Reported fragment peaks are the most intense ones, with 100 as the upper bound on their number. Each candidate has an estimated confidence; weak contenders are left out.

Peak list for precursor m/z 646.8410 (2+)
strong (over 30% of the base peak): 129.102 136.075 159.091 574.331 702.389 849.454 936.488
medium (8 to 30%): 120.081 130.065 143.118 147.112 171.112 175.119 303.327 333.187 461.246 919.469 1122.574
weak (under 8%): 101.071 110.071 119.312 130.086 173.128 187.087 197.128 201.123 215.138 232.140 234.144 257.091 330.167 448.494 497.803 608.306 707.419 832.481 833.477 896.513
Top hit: GIWSFQLQTGR
Confidence: 99%
Modifications: none; Molecular formula: C59H89N17O16; Theoretical neutral mass: 1291.6673 Da; Cleavages seen: 9 of 10; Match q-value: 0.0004; Measured neutral mass: 1291.667 Da
Assigned peaks: {"immonium Q": 101.071, "immonium F": 120.081, "a2": 143.118, "immonium W": 159.091, "b2": 171.112, "y1": 175.119, "y2": 232.140, "y3": 333.187, "y4": 461.246, "y5": 574.331, "y6": 702.389, "y7": 849.454, "y8-NH3": 919.469, "y8": 936.488, "y9": 1122.574}

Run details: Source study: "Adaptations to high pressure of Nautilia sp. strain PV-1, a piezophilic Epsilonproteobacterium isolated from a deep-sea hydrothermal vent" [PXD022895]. The biological source of the sample is Nautilia sp. PV-1. The sample: strain: PV-1; material: cells; genome: NZ_CP026530. Digested with trypsin. The mass spectrometer was Q Exactive HF.